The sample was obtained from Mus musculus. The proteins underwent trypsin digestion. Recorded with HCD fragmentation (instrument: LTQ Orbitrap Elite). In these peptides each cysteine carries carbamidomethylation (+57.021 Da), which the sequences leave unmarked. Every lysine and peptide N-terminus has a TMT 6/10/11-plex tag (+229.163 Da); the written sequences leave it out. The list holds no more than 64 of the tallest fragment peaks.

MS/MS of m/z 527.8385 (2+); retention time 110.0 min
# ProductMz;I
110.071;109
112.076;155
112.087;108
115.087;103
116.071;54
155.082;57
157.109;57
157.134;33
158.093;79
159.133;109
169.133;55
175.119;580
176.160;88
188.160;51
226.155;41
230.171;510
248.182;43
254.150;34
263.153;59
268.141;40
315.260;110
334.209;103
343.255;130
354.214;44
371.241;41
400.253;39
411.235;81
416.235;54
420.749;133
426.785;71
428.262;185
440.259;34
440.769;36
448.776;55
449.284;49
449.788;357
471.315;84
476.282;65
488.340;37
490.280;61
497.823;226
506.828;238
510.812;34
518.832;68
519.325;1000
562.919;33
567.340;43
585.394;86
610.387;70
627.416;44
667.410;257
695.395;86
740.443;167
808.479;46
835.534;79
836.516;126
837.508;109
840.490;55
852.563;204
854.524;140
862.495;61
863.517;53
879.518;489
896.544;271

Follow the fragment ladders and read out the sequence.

At charge 2+, a precursor m/z of 527.8385 gives a neutral mass of 1053.662 Da.

y ladder (C-terminus first), start = water + proton (19.018):
y1 175.119: +156.101 = R
y3 371.241: +196.122 = a mass that would fit P + V
y4 428.262: +57.021 = G
From the final y ion to the full peptide (MH+): 626.41 = an unread stretch

Take a proton (1.007) as the start and read the b series from the N-terminus:
b1 343.255: +342.248 = L/I with the terminal +229.16
b2 471.315: +128.060 = Q
b3 627.416: +156.101 = R

So far the sequence reads LQRG[196.122]R, with masses in place of the unread parts. Leu and Ile weigh the same, so both are written L.

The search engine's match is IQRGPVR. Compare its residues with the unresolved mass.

PV weighs 196.121, for the gap of 196.122.
Whole peptide: calculated 1053.661 Da, measured 1053.662.

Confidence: 95%
Peak assignments: precursor-17^2 = 519.325, y1 = 175.119, cleaved tag = 230.171, b4-17 = 667.410, y4 = 428.262, b1 = 343.255, a1 = 315.260, imm(R-17) = 112.087, b4-17^2 = 334.209, y6-17 = 695.395, b2 = 471.315, y4-17 = 411.235, y1-17 = 158.093, b3-17 = 610.387, precursor-18^2 = 518.832, y1-18 = 157.109, y3-17 = 354.214, b3 = 627.416, y5-17 = 567.340, y3 = 371.241, int(GPV) = 254.150